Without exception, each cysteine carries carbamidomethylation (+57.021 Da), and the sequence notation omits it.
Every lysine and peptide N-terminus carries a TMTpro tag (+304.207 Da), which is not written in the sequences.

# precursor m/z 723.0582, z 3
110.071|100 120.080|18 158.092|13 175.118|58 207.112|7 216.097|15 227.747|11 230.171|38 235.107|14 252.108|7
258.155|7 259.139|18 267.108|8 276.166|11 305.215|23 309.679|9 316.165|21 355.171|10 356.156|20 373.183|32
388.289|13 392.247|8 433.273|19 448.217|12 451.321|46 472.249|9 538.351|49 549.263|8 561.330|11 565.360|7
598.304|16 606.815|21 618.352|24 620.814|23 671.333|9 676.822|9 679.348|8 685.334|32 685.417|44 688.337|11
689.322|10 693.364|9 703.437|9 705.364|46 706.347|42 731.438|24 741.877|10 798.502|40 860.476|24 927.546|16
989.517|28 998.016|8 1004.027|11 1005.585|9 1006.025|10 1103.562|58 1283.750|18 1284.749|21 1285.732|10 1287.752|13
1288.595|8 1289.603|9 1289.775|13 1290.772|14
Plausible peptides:
1. QQGLEENHELFSK 99%
Modifications: only the fixed ones | Theoretical neutral mass: 2166.1566 Da | Explained intensity: 50% | Cleavages seen: 12 of 12 | Protein match: Isoform 1 of Gamma-adducin (ADD3, Q9UEY8-2) | Taxon: Homo sapiens | Precursor neutral mass: 2166.153 Da
Interpreted peaks: imm. H 110.071, imm. F 120.080, internal FS-28 207.112, internal FS 235.107, internal NH 252.108, internal HE 267.108, whole tag 305.215, b1 433.273, y1 451.321, y2 538.351, b2 561.330, b3 618.352, b8^2 620.814, b9-17^2 676.822, b9^2 685.334, y3 685.417, a4 703.437, b4 731.438, b10^2 741.877, y4 798.502, b5 860.476, y5 927.546, b6 989.517, b7 1103.562

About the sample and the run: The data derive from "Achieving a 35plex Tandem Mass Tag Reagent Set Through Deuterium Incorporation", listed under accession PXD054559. Species of origin: Homo sapiens. Sample conditions: material: cells. Digested with trypsin. Which fragmentation method? HCD.